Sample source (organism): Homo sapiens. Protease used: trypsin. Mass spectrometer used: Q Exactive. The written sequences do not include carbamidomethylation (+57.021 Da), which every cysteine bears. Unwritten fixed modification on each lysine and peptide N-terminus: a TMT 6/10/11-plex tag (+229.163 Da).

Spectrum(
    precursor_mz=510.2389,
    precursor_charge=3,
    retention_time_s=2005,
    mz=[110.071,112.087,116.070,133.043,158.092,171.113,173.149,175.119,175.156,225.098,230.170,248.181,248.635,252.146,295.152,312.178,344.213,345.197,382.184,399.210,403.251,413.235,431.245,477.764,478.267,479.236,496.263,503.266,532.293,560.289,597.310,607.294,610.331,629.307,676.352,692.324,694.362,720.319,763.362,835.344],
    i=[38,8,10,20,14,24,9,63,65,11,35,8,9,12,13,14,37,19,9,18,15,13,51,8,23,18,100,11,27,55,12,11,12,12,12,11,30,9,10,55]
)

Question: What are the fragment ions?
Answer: 175.119 [y1]; 312.178 [y2]; 399.210 [y3]; 496.263 [y4]; 248.635 [y4++]; 597.310 [y5]; 694.362 [y6]; 344.213 [b1]; 431.245 [b2]; 560.289 [b3]; 720.319 [b4]; 835.344 [b5]; 158.092 [y1-NH3]; 295.152 [y2-NH3]; 382.184 [y3-NH3]; 479.236 [y4-NH3]; 676.352 [y6-H2O]; 413.235 [b2-H2O]; 403.251 [a2]; 532.293 [a3]; 692.324 [a4]; 225.098 [int SH]; 110.071 [Imm-H]; 112.087 [Imm-R-NH3]; 133.043 [Imm-C(cam)]; 230.170 [tag ion]

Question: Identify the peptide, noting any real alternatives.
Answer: {"NSECDPTPSHR": "99%"}